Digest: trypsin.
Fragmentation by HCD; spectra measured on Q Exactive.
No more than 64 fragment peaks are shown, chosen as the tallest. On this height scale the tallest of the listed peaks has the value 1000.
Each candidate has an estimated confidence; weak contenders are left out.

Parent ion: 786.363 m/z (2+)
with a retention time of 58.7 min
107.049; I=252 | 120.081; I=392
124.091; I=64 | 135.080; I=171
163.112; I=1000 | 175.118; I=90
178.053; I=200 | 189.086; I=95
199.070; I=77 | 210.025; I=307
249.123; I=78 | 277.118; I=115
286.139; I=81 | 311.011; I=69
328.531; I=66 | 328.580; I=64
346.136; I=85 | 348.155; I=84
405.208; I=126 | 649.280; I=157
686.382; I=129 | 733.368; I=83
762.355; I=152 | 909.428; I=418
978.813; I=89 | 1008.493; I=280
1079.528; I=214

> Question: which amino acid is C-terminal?
Arginine (R)

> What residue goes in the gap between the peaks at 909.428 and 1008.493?
Measured gap 99.065 versus residue mass 99.068: a match to valine (V).

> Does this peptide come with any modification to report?
No, none.

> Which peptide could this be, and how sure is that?
1. DTFEAVFLEDTER [confident, 99%]

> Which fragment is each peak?
imm(F) 120.081
y1 175.118
a2 189.086
b2-H2O 199.070
int TF 249.123
int FE 277.118
b3-H2O 346.136
int FEA 348.155
y3 405.208
y5 649.280
y6 762.355
y7 909.428
y8 1008.493
y9 1079.528

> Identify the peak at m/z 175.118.
m/z 175.118 is y1: the last residue (R), charge 1+.

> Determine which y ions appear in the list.
y1, y3, y5, y6, y7, y8 and y9.

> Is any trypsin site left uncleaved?
No missed cleavages.